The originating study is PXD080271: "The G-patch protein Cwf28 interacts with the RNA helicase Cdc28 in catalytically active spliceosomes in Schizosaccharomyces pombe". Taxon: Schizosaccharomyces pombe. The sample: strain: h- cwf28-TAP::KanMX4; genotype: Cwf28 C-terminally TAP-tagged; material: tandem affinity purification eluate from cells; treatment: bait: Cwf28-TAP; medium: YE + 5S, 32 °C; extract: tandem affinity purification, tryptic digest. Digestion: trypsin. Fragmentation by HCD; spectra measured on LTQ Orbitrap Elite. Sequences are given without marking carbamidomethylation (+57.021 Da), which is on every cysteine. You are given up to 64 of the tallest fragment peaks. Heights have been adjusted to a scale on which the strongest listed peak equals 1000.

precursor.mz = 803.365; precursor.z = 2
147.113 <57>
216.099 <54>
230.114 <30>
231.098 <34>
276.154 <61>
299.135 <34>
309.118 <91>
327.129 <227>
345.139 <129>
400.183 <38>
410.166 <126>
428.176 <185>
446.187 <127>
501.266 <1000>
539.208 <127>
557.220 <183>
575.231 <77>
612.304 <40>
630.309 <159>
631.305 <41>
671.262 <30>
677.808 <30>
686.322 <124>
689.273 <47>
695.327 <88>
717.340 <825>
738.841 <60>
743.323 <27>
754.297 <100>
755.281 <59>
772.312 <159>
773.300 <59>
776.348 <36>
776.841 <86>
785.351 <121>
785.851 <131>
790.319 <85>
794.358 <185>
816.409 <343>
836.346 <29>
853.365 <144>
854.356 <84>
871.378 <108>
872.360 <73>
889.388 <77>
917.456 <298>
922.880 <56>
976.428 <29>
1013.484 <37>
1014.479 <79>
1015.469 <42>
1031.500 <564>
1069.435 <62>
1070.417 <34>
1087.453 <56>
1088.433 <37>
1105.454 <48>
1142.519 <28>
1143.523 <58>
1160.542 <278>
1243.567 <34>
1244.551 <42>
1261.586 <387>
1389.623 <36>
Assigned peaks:
147.11 → y1
216.10 → SQ internal
230.11 → QT internal
231.10 → TE internal
276.15 → y2
327.13 → b3-H2O
345.14 → b3
428.18 → b4-H2O
446.19 → b4
501.27 → y4
557.22 → b5-H2O
575.23 → b5
612.30 → y5-H2O
630.31 → y5
671.26 → b6-H2O
686.32 → y12-H2O²⁺
689.27 → b6
695.33 → y12²⁺
717.34 → y6
738.84 → y13²⁺
772.31 → b7-H2O
773.30 → b7-NH3
790.32 → b7
794.36 → parent-H2O²⁺
816.41 → y7
871.38 → b8-H2O
872.36 → b8-NH3
889.39 → b8
917.46 → y8
976.43 → b9
1013.48 → y9-H2O
1014.48 → y9-NH3
1031.50 → y9
1087.45 → b10-H2O
1088.43 → b10-NH3
1105.45 → b10
1143.52 → y10-NH3
1160.54 → y10
1243.57 → y11-H2O
1244.55 → y11-NH3
1261.59 → y11
Match: ESQTENTVSEPQEK
Reliability: very high
Mods: none
Monoisotopic mass: 1604.7166 Da
Share of listed intensity explained: 81%
Backbone bonds with an ion: 12 of 13
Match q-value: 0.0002
Protein's organism: Schizosaccharomyces pombe
Observed mass: 1604.715 Da
Order not shown by the fragments: P11-Q12